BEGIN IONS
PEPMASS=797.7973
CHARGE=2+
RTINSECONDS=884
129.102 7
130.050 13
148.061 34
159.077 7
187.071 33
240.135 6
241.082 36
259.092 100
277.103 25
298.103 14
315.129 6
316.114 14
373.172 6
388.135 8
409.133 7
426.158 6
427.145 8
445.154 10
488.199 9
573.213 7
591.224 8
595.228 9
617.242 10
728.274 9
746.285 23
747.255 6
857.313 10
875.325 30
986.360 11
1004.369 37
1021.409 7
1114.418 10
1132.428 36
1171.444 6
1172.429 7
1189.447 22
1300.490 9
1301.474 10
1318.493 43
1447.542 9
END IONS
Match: KEDDEEEEQGEEE - almost certain, 99%
Modifications: none
Precursor error: -0.1 ppm
Intensity explained: 89%
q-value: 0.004
Precursor neutral mass: 1593.580 Da
Stretches of unproven order: K1-D3
Peak annotations:
y2-H2O	259.092
b11	1318.493
b8	1004.369
b9	1132.428
y1	148.061
int GE	187.071
b7	875.325
y2	277.103
b6	746.285
b10	1189.447
int GEE-H2O	298.103
int GEE	316.114
y1-H2O	130.050
b8-H2O	986.360
b11-NH3	1301.474
b7-H2O	857.313
b5	617.242
b9-H2O	1114.418
y4-H2O	445.154
b11-H2O	1300.490
b10^2	595.228
b4	488.199
b6-H2O	728.274
b12	1447.542
y3-H2O	388.135
y5	591.224
y5-H2O	573.213
b10-NH3	1172.429
int GE-CO	159.077
int EQG	315.129
b2-H2O	240.135
b3	373.172
b10-H2O	1171.444

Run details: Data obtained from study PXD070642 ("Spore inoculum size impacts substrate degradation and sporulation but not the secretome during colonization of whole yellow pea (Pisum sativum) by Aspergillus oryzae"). The study's record names Lathyrus oleraceus and Aspergillus oryzae RIB40. Experimental condition: material: aqueous extract of colonized pea; time: 7 days; medium: whole yellow pea (solid-state fermentation). Protein cleavage by trypsin. Mass spectrometer used: Orbitrap Exploris 480.